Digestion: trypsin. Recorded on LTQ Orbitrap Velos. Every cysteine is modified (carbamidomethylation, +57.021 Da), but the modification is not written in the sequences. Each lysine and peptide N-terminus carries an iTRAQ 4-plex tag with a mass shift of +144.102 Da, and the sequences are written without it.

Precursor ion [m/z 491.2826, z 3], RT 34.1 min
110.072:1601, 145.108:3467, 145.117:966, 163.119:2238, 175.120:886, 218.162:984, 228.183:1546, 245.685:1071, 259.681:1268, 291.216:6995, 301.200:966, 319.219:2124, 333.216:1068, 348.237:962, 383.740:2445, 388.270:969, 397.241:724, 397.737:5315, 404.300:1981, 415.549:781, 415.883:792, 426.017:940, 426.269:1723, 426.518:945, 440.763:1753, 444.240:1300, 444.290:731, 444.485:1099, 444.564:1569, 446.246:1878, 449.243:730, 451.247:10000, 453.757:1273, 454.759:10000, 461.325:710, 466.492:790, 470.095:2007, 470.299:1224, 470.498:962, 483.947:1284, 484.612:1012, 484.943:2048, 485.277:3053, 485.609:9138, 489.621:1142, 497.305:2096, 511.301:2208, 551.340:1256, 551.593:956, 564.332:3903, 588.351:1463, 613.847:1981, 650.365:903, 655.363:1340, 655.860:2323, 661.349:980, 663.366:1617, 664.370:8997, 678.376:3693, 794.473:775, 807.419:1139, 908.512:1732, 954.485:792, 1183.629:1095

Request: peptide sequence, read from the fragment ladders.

Precursor: m/z 491.2826; charge: 3+; neutral mass: 1470.826 Da.

y-ion ladder, read starting at the C-terminus, from H2O plus a proton (19.018):
y1 291.216: +272.198 = K(+144.10)
y2 451.247: +160.031 = C(+57.02)
y3 564.332: +113.085 = L/I
y4 678.376: +114.044 = N
y5 807.419: +129.043 = E
y6 954.485: +147.066 = F
Step from the final y ion to the whole peptide (MH+): 517.35 = a gap consistent with K(+144.10) + T, after taking off the terminal +144.10

b ladder, read from the N-terminal end, beginning with a proton (1.007):
b ion 794.473: +793.466 = unidentified residues
b ion 908.512: +114.039 = N
Last b ion to whole peptide (MH+, less water): 545.31 = unidentified residues

Together the steps give [517.35]FENLCK, with each open stretch written as its mass. L = Leu or Ile.

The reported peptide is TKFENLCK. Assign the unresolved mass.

- (itraq4)-TK(itraq4): calculated 517.347, observed 517.35
The whole peptide comes to 1470.823 Da, against 1470.826 measured.

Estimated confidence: 0.99
Explained peaks:
- y1, 291.216
- y2, 451.247
- y3, 564.332
- y4, 678.376
- y5, 807.419
- y6, 954.485
- y7++, 613.847
- b2++, 259.681
- b3++, 333.216
- b4, 794.473
- b4++, 397.737
- b5, 908.512
- b5++, 454.759
- b6++, 511.301
- y4-NH3, 661.349
- b5-NH3++, 446.246
- a1, 218.162
- parent-H2O+++, 485.277
- parent-NH3+++, 485.609